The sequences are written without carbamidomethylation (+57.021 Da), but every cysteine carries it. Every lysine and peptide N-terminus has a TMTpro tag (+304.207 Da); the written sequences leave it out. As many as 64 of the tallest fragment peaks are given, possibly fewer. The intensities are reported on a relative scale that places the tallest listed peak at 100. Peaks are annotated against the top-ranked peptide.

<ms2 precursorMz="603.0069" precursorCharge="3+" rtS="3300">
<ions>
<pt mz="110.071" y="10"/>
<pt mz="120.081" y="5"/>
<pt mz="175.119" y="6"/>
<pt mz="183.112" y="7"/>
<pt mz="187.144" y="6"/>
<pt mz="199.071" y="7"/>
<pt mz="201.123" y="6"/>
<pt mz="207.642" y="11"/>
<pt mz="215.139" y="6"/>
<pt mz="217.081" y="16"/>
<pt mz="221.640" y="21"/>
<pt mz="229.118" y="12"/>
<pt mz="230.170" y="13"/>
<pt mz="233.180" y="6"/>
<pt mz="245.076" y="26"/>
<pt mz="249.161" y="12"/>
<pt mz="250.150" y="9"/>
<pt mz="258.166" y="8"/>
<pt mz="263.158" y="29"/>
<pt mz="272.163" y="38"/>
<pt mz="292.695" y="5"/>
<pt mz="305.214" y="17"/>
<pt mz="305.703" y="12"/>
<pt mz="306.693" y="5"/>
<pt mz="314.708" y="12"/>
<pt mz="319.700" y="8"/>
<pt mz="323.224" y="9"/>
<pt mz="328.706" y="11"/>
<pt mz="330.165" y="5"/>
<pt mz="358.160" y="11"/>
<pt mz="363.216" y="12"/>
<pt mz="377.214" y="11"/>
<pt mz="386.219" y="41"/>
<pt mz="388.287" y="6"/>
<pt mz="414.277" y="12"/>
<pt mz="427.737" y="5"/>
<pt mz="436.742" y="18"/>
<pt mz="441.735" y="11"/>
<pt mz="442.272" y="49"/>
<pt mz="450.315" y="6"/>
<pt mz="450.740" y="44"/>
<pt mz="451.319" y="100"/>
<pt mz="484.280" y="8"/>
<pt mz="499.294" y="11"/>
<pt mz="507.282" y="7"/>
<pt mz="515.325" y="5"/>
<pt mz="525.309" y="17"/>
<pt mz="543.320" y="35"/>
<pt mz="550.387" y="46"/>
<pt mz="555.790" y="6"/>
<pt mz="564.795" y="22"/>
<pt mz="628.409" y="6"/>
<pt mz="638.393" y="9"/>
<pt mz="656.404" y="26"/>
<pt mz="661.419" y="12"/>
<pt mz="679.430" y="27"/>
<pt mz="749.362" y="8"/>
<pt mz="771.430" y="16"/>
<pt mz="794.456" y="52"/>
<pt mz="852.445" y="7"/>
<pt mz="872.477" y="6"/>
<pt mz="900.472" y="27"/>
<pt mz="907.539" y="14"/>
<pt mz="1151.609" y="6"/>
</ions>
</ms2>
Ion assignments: 451.32 [y1 +K] | 550.39 [y2 +V] | 679.43 [y3 +E] | 794.46 [y4 +D] | 907.54 [y5 +I] | 1151.61 [y7 +N[Deamidated]Q[Deamidated]] | 442.27 [b1 +H] | 221.64 [b1²⁺] | 543.32 [b2 +T] | 272.16 [b2²⁺] | 656.40 [b3 +L] | 328.71 [b3²⁺] | 771.43 [b4 +N[Deamidated]] | 386.22 [b4²⁺] | 900.47 [b5 +Q[Deamidated]] | 450.74 [b5²⁺] | 507.28 [b6²⁺ +I] | 564.80 [b7²⁺ +D] | 661.42 [y3-H2O] | 525.31 [b2-H2O] | 263.16 [b2-H2O²⁺] | 638.39 [b3-H2O] | 319.70 [b3-H2O²⁺] | 377.21 [b4-H2O²⁺] | 441.74 [b5-H2O²⁺] | 555.79 [b7-H2O²⁺] | 414.28 [a1] | 515.33 [a2] | 628.41 [a3] | 872.48 [a5] | 187.14 [int TL-CO] | 201.12 [int LN[Deamidated]-CO] | 215.14 [int TL] | 217.08 [int N[Deamidated]Q[Deamidated]-CO] | 229.12 [int LN[Deamidated]] | 245.08 [int N[Deamidated]Q[Deamidated]] | 330.17 [int TLN[Deamidated]] | 358.16 [int LN[Deamidated]Q[Deamidated]] | 110.07 [imm. H] | 305.21 [cleaved tag]
Peptide: HTLN[Deamidated]Q[Deamidated]IDEVK (99%)
Modifications: deamidation on N4 and deamidation on Q5
Precursor mass error: -1.7 ppm
Matched intensity: 80%
Bonds covered: 9 of 9
Taxon: Homo sapiens
Precursor neutral mass: 1805.999 Da

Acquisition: The analysed material came from Homo sapiens. Digestion protease: trypsin. Acquisition: HCD on Orbitrap Exploris 480.